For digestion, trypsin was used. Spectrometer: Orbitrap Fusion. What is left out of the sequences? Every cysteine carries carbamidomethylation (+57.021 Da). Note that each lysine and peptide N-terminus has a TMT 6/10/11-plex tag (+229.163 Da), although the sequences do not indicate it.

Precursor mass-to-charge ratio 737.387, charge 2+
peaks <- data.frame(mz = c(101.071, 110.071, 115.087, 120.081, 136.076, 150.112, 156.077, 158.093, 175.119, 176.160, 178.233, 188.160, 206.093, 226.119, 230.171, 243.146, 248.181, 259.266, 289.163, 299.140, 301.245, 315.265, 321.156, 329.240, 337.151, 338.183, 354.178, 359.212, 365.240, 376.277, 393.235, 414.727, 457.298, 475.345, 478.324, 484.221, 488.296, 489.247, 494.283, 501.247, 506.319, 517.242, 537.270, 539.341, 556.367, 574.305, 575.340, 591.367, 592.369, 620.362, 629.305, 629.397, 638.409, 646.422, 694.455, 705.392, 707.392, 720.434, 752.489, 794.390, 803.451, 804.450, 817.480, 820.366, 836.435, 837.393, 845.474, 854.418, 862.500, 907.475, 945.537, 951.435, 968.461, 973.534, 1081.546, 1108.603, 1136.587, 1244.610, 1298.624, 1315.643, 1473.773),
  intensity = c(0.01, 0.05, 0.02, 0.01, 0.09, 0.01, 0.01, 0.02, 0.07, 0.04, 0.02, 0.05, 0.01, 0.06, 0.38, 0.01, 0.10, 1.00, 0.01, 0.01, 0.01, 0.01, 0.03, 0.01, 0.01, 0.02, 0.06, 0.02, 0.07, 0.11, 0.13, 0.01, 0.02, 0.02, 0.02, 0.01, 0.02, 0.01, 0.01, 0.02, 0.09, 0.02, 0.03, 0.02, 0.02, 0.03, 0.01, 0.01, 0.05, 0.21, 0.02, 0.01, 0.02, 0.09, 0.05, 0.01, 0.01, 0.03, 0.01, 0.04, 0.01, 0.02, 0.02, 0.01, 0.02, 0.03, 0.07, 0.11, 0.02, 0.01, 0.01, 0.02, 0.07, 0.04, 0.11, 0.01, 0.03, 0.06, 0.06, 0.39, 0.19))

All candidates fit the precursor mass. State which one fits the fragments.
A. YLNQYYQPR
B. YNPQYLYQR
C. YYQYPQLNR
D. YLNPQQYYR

D, YLNPQQYYR.

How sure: very high
Assigned peaks:
| m/z | ion |
|---|---|
| 230.17 | intact tag |
| 620.36 | b_3 |
| 1473.77 | p |
| 393.24 | b_1 |
| 854.42 | y_6 |
| 1081.55 | y_8 |
| 506.32 | b_2 |
| 136.08 | imm(Y) |
| 365.24 | a_1 |
| 968.46 | y_7 |
| 175.12 | y_1 |
| 845.47 | b_5 |
| 354.18 | int. PQQ |
| 592.37 | a_3 |
| 973.53 | b_6 |
| 1136.59 | b_7 |
| 837.39 | y_6-NH3 |
| 321.16 | y_2-NH3 |
| 517.24 | int. PQQY |
| 951.44 | y_7-NH3 |
| 478.32 | a_2 |
| 817.48 | a_5 |
| 158.09 | y_1-NH3 |
| 501.25 | y_3 |
| 338.18 | y_2 |
| 629.31 | y_4 |
| 101.07 | imm(Q) |
| 1108.60 | a_7 |
| 945.54 | a_6 |
| 484.22 | y_3-NH3 |